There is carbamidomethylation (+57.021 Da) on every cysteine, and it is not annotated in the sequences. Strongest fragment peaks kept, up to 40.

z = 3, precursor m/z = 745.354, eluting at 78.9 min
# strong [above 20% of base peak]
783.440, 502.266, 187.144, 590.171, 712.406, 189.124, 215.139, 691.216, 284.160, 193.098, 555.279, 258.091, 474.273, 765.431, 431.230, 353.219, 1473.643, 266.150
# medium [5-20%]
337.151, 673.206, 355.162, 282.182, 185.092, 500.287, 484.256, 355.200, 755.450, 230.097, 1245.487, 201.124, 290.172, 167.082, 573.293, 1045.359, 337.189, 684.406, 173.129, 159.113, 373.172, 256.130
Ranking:
1. APSVFPLAPCCGDTPSSTVTLG, 90%
Modifications: only the fixed ones; Neutral mass: 2233.040 Da
Peak labels: b8 (783.440), b5 (502.266), int PCCGD (590.171), b7 (712.406), y2 (189.124), int PCCGDT (691.216), int PSV (284.160), a5 (474.273), b8-H2O (765.431), int PSVF (431.230), b14 (1473.643), int PSV-H2O (266.150), int PLA (282.182), b5-H2O (484.256), b4 (355.200), a8 (755.450), y3 (290.172), int PSSTVT (573.293), b4-H2O (337.189), a7 (684.406), int TPSS (373.172), b3 (256.130)

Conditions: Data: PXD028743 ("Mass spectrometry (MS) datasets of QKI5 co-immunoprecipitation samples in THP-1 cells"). The biological source of the sample is Homo sapiens. Protein digestion was performed with trypsin. The measurements used Q Exactive as the mass spectrometer and HCD for fragmentation.